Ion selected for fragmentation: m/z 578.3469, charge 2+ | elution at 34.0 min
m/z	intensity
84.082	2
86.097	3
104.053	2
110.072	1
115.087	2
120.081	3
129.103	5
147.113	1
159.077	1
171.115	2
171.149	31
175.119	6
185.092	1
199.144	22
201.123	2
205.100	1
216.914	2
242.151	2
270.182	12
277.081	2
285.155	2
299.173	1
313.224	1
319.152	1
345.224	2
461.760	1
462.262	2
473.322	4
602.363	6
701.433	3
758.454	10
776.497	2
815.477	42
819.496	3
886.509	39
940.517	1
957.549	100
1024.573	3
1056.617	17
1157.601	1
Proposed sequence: VVAAGGVEKAVR 99%
PTMs: none
Elemental formula: C50H90N16O15
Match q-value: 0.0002
Protein: Nicotinate-nucleotide pyrophosphorylase [carboxylating] (QPRT, Q15274)
Protein positions: 175-186
Neutral mass: 1154.679 Da
Residues whose order the peaks leave open: A10-V11
Fragment assignments:
  175.119 y1
  345.224 y3
  473.322 y4
  602.363 y5
  701.433 y6
  758.454 y7
  815.477 y8
  886.509 y9
  957.549 y10
  1056.617 y11
  199.144 b2
  270.182 b3
  940.517 y10-17
  171.149 a2
  171.115 internal-VA
  242.151 internal-VAA
  285.155 internal-AGGV
  299.173 internal-VAAG
  84.082 K-17 immonium

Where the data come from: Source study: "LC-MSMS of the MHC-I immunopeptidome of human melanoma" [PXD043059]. Sampled organism(s): Homo sapiens. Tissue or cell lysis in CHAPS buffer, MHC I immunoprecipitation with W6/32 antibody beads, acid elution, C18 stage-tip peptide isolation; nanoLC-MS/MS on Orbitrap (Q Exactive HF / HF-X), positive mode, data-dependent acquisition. Recorded for this sample: extract: MHC class I immunoprecipitated peptides. Protease: none.